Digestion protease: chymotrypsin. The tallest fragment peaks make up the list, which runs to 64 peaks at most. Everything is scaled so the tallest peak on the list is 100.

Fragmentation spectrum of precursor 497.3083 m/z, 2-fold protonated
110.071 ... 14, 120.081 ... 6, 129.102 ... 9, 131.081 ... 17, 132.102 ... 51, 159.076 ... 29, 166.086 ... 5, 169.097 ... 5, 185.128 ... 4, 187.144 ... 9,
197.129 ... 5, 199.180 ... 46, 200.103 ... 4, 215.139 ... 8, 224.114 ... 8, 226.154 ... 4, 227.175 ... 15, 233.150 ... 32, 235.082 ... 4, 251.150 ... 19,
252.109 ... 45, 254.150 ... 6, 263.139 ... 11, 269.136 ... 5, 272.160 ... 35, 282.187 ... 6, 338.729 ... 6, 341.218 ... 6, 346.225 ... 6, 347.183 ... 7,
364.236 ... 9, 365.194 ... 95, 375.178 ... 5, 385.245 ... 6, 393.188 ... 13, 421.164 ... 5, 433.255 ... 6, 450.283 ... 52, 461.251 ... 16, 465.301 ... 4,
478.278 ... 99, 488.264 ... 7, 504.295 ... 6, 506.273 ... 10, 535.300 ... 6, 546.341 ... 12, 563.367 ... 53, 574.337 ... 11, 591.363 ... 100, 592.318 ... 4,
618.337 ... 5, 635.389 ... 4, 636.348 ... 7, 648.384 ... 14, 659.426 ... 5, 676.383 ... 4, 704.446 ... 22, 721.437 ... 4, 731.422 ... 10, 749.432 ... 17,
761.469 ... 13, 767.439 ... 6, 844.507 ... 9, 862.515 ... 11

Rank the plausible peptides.
ILNHLIGTL
Est. probability: 0.99

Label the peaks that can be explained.
m/z 110.07: imm. H
m/z 131.08: internal GT-28
m/z 132.10: y1
m/z 159.08: internal GT
m/z 199.18: a2
m/z 215.14: y2-18
m/z 224.11: internal NH-28
m/z 227.18: b2
m/z 233.15: y2
m/z 251.15: internal HL
m/z 252.11: internal NH
m/z 272.16: y3-18
m/z 341.22: b3
m/z 364.24: internal HLI
m/z 365.19: internal LNH
m/z 385.25: y4-18
m/z 450.28: a4
m/z 461.25: b4-17
m/z 478.28: b4
m/z 563.37: a5
m/z 574.34: b5-17
m/z 591.36: b5
m/z 635.39: y6-18
m/z 704.45: b6
m/z 749.43: y7-18
m/z 761.47: b7
m/z 767.44: y7
m/z 844.51: b8-18
m/z 862.52: b8

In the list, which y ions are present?
y1, y2 and y7.

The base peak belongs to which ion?
The annotation at m/z 591.363 is b5, which stands for the first 5 residues (ILNHL), charge 1+.

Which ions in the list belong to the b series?
b2, b3, b4, b5, b6, b7 and b8.

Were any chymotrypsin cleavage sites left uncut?
Count: 2. Location: after L2 and L5.